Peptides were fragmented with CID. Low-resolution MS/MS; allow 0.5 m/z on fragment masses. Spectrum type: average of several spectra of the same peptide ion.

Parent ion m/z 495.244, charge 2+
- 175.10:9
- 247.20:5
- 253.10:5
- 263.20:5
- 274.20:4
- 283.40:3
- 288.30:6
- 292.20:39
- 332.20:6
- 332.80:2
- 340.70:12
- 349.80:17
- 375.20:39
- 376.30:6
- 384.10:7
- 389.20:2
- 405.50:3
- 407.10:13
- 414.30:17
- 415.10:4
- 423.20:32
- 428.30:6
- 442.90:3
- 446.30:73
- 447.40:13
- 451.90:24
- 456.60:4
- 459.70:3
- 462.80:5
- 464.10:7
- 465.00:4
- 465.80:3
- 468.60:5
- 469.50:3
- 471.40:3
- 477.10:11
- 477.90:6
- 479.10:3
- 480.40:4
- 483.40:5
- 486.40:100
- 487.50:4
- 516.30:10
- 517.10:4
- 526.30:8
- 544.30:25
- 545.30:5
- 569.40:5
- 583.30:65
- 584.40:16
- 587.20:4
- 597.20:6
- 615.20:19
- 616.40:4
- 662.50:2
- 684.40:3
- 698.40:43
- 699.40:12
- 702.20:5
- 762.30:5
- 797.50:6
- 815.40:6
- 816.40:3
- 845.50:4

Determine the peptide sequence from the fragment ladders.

The precursor m/z of 495.244 at charge 2+ translates to a neutral mass of 988.473 Da.

y series, reading in from the C-terminus, initial value water plus a proton (19.018):
y1 175.10: +156.08 = R
y2 288.30: +113.20 = L/I
y3 375.20: +86.90 = S
y4 446.30: +71.10 = A
y5 583.30: +137.00 = H
y6 698.40: +115.10 = D
y7 845.50: +147.10 = F
From the last y ion up to MH+: 143.98 = a gap consistent with G + S

b series, reading in from the N-terminus, initial value a proton (1.007):
b ion 407.10: +406.09 = an unread stretch
b ion 544.30: +137.20 = H
b ion 615.20: +70.90 = A
b ion 702.20: +87.00 = S
b ion 815.40: +113.20 = L/I
Last b ion to whole peptide (MH+, less water): 156.07 = R

So far the sequence reads (143.98 Da)FDHASLR, with masses in place of the unread parts. L stands for leucine or isoleucine, which have the same mass.

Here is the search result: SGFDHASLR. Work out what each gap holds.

143.98 = SG (calculated 144.053)
Whole peptide: calculated 988.473 Da, measured 988.473.

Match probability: 0.99
Marked peaks: [(175.10, "y1"), (288.30, "y2"), (375.20, "y3"), (446.30, "y4"), (583.30, "y5"), (698.40, "y6"), (349.80, "y6 2+"), (845.50, "y7"), (423.20, "y7 2+"), (451.90, "y8 2+"), (407.10, "b4"), (544.30, "b5"), (615.20, "b6"), (702.20, "b7"), (815.40, "b8"), (428.30, "y4-H2O"), (340.70, "y6-H2O 2+"), (414.30, "y7-H2O 2+"), (274.20, "b3-H2O"), (389.20, "b4-H2O"), (597.20, "b6-H2O"), (587.20, "a6"), (292.20, "b3 or y5 2+"), (486.40, "parent-H2O 2+"), (376.30, "y3 13C"), (447.40, "y4 13C"), (545.30, "b5 13C"), (584.40, "y5 13C"), (699.40, "y6 13C"), (816.40, "b8 13C")]